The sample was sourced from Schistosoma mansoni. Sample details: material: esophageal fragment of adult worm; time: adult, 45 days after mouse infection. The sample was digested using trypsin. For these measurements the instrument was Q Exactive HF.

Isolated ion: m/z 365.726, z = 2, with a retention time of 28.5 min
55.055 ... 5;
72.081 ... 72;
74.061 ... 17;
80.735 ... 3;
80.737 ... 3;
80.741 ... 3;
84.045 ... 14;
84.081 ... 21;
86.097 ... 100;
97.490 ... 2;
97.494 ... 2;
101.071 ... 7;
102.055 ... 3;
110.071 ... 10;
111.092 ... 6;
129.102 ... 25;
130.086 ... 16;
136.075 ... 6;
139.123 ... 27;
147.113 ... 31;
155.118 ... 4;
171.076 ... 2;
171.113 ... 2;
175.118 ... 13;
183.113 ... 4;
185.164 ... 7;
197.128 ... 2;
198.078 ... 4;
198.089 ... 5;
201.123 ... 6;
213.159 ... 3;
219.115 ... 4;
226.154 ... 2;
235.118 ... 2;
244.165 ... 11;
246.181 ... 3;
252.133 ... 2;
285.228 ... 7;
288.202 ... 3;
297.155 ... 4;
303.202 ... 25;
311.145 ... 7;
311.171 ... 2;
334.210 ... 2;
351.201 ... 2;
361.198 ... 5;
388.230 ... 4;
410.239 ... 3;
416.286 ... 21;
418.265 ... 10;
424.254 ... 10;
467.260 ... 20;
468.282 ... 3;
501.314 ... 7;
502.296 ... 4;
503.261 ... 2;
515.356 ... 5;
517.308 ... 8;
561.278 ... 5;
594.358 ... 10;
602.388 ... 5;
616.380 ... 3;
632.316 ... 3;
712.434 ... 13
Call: QSVLGVK (99%)
Molecular formula: C32H59N9O10
Calculated monoisotopic mass: 729.4385 Da
Matched intensity: 60%
Backbone bonds with an ion: 6 of 6
Protein match: Putative tropomodulin (G4VJX4)
Residues: 300-306
Species: Schistosoma mansoni
Residues whose order the peaks leave open: none
Assignments: Imm-L/I 86.097; Imm-V 72.081; y1 147.113; y3 303.202; y1-H2O 129.102; Imm-K-NH3 84.081; y4 416.286; b5-H2O 467.260; y1-NH3 130.086; Imm-Q-NH3 84.045; a1 101.071; internal VL-CO 185.164; y5 515.356; y6 602.388; b2-H2O 198.089; b3-H2O 297.155; internal VL 213.159; y2 246.181; b4-H2O 410.239; internal LG 171.113